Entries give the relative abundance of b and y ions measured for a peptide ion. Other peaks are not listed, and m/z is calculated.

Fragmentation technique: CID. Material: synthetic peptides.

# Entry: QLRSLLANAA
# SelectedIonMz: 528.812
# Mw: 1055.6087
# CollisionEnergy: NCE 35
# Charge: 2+
#m/z,INTENSITY,Ion
161.092,0.010,y2
275.135,0.040,y3
299.687,0.020,b5++
346.172,0.060,y4
391.748,0.020,b7++
398.251,0.040,b3
448.769,0.290,b8++
459.256,0.030,y5
464.782,0.020,y9++
484.288,1.000,b9++
485.283,0.430,b4
572.340,0.020,y6
598.367,0.040,b5
659.372,0.020,y7
711.451,0.140,b6
782.488,0.120,b7
815.473,0.030,y8
896.531,0.060,b8
967.568,0.020,b9
//

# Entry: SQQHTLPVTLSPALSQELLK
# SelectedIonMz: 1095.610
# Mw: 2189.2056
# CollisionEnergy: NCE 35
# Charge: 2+
#m/z,INTENSITY,Ion
481.215,0.020,b4
582.263,0.070,b5
650.380,0.010,y12++
695.347,0.220,b6
717.414,0.040,y6
830.498,0.020,y7
891.468,0.080,b8
901.535,0.020,y8
909.473,0.020,b17++
924.035,0.080,y17++
966.015,0.010,b18++
988.065,0.020,y18++
992.516,0.020,b9
998.588,0.170,y9
1022.557,0.030,b19++
1085.620,0.130,y10
1105.600,0.040,b10
1192.632,0.080,b11
1198.704,0.070,y11
1299.752,0.160,y12
1360.722,0.020,b13
1398.820,0.020,y13
1473.806,0.040,b14
1495.873,1.000,y14
1608.957,0.140,y15
1710.005,0.060,y16
1817.939,0.010,b17
//

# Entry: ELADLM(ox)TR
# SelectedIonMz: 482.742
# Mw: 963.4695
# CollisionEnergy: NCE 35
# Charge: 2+
#m/z,INTENSITY,Ion
175.119,0.116,y1
243.134,0.140,b2
268.647,0.140,y4++
276.167,0.651,y2
314.171,0.023,b3
326.160,0.023,y5++
361.679,0.674,y6++
423.202,1.000,y3
429.198,0.047,b4
536.286,0.768,y4
651.313,0.604,y5
722.350,0.535,y6
//

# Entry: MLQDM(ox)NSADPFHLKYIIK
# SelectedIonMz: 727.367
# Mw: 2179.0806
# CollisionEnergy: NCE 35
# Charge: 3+
#m/z,INTENSITY,Ion
245.132,0.050,b2
260.197,0.020,y2
373.190,0.060,b3
457.795,0.020,y7++
488.217,0.040,b4
531.329,0.020,y8++
536.344,0.040,y4
579.855,1.000,y9++
635.253,0.080,b5
637.369,0.100,y10++
664.439,0.040,y5
672.887,0.110,y11++
702.290,0.030,b12++
716.403,0.240,y12++
749.296,0.020,b6
758.832,0.010,b13++
773.425,0.160,y13++
777.523,0.030,y6
822.879,0.020,b14++
836.328,0.030,b7
846.943,0.230,y14++
904.456,0.790,y15++
907.365,0.040,b8
914.582,0.040,y7
960.953,0.440,b16++
968.485,0.900,y16++
1017.495,0.100,b17++
1022.392,0.240,b9
1025.027,0.140,y17++
1158.703,0.080,y9
//

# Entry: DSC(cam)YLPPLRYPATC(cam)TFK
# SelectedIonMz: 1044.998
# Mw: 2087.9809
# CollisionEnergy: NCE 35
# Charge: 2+
#m/z,INTENSITY,Ion
363.097,0.047,b3
526.160,0.062,b4
555.260,0.031,y4
628.826,0.031,y10++
639.244,0.094,b5
656.307,0.078,y5
717.348,0.094,b12++
725.879,0.344,y12++
727.344,0.047,y6
736.297,0.031,b6
782.421,0.094,y13++
824.397,0.125,y7
833.350,0.016,b7
847.887,0.047,b14++
863.953,0.047,y14++
898.411,0.156,b15++
943.968,0.094,y15++
946.434,0.062,b8
971.945,0.094,b16++
987.460,1.000,y8
1102.535,0.078,b9
1143.562,0.047,y9
1256.646,0.031,y10
1265.598,0.125,b10
1353.698,0.109,y11
1362.651,0.031,b11
1433.688,0.172,b12
1450.751,0.734,y12
1534.736,0.047,b13
1563.835,0.078,y13
1694.766,0.047,b14
1795.814,0.047,b15
1942.883,0.047,b16
//

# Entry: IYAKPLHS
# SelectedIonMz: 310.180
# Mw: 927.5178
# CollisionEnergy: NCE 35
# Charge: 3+
#m/z,INTENSITY,Ion
227.126,0.040,y4++
238.647,0.010,b4++
277.155,0.100,b2
326.692,0.390,y6++
348.192,0.010,b3
356.193,0.020,y3
408.224,1.000,y7++
412.245,0.020,b7++
453.246,0.100,y4
//

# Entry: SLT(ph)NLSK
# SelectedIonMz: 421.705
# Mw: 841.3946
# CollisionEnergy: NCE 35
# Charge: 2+
#m/z,INTENSITY,Ion
147.113,0.110,y1
201.123,0.340,b2
234.145,0.250,y2
321.647,0.090,y5++
347.229,0.050,y3
378.189,0.110,y6++
382.137,0.200,b3
461.272,0.110,y4
496.180,0.020,b4
609.264,0.100,b5
642.286,1.000,y5
696.296,0.110,b6
755.370,0.010,y6
//